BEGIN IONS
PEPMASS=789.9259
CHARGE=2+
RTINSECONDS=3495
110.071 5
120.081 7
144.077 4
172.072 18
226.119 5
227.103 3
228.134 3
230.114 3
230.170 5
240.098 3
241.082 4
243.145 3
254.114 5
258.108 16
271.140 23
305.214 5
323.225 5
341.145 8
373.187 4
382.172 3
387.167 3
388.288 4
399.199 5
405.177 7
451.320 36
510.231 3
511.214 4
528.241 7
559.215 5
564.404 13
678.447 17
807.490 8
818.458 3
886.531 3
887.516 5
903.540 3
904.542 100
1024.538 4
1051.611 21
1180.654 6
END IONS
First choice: NGVQEFPENIK[+304.2071] (confidence 99%)
Modifications: a TMTpro tag on K11
Formula: C64[13C]7H112N16[15N]2O22
Explained intensity: 88%
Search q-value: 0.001
Neutral mass: 1577.837 Da
Order taken from the database: N1-G2
Ions assigned:
mz,ion
904.542,y5
451.320,y1
271.140,b3
1051.611,y6
172.072,b2
678.447,y3
258.108,int QE
564.404,y2
807.490,y4
341.145,int PEN
528.241,b5
120.081,imm F
405.177,int QEF
1180.654,y7
254.114,b3-NH3
305.214,tag ion
399.199,b4
887.516,y5-NH3
511.214,b5-NH3
144.077,a2
382.172,b4-NH3
227.103,int PE
228.134,int VQ
387.167,int QEF-H2O
230.114,int QE-CO
243.145,a3
240.098,int QE-H2O
886.531,y5-H2O
510.231,b5-H2O

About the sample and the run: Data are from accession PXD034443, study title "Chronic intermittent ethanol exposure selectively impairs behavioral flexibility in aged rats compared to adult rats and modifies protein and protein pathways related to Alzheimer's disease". Sample origin: Rattus norvegicus. Recorded for this sample: material: hippocampus; time: young adult (8 weeks old at start); tmt mix: ethanol gavage and water gavage rats; fraction: 12. Protease for the digest: trypsin. Data were collected on Q Exactive HF.